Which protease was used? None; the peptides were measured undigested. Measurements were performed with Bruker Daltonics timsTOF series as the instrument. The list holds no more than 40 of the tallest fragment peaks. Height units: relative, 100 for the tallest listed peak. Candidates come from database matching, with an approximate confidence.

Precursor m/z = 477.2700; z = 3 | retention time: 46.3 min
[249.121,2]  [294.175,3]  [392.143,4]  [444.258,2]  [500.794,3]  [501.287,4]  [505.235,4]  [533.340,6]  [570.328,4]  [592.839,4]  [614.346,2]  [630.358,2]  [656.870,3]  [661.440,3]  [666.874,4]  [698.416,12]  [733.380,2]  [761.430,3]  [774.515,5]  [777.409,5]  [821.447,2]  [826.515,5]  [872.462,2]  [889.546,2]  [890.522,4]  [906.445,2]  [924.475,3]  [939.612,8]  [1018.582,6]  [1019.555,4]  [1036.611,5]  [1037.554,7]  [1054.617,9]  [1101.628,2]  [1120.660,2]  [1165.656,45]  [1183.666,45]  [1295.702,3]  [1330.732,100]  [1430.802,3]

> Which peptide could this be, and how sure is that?
1. VFEDLKKYLKF, probability 0.99

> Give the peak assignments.
294.175 -> y2, 570.328 -> y4, 698.416 -> y5, 826.515 -> y6, 939.612 -> y7, 1054.617 -> y8, 1183.666 -> y9, 1330.732 -> y10, 1036.611 -> y8-H2O, 1165.656 -> y9-H2O, 656.870 -> y10-H2O(2+), 392.143 -> internal-FED, 533.340 -> internal-LKKY

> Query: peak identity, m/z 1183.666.
At m/z 1183.666: y9, corresponding to the last 9 residues (EDLKKYLKF), charge 1+.